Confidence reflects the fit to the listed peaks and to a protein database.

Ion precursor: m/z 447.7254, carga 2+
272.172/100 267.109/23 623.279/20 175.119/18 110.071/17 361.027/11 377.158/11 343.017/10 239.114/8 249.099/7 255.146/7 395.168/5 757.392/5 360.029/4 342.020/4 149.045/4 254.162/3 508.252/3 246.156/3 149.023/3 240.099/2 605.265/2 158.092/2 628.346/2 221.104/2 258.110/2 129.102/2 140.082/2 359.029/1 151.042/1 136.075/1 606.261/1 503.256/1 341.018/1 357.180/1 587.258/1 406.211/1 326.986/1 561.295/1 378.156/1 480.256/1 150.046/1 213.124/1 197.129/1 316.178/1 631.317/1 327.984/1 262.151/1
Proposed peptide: HEQIDPR (confidence 99%)
Mods: none; Elemental formula: C37H59N13O13; Theoretical neutral mass: 893.4355 Da; Protein: Uncharacterized protein Rv2926c (Rv2926c, P9WL17); Position in protein: 182-188; Species: Mycobacterium tuberculosis; Observed mass: 893.436 Da
Peak labels: H immonium = 110.071; y1-NH3+ = 158.092; y1+ = 175.119; a2+ = 239.114; int EQ-H2O = 240.099; b2-H2O+ = 249.099; y2-H2O+ = 254.162; y2-NH3+ = 255.146; int EQ = 258.110; b2+ = 267.109; y2+ = 272.172; int QID = 357.180; b3-H2O+ = 377.158; b3+ = 395.168; a4+ = 480.256; b4+ = 508.252; b5-H2O+ = 605.265; b5+ = 623.279; y5+ = 628.346; y6+ = 757.392

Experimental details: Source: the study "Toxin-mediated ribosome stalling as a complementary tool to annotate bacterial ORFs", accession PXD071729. Sampled organism(s): Mycobacterium tuberculosis H37Rv. Proteolysis was carried out with trypsin. Instrument for these spectra: Orbitrap Eclipse.